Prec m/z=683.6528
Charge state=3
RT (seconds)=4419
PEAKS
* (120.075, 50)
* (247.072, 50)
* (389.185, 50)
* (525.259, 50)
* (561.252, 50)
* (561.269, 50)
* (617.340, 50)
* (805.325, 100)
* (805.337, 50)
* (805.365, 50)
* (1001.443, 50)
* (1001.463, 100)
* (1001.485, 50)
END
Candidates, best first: {"MDAVLEGFNAPVDEGAEER": "tentative, 60%", "none of these": "tentative, 40%"}
Fragment assignments:
1001.463,y9
247.072,b2
561.269,y5
805.337,y7

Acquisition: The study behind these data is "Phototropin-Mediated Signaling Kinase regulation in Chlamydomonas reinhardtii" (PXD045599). Origin (species): Chlamydomonas reinhardtii. Peptides were produced with trypsin as the protease. Instrument of acquisition: TripleTOF 5600.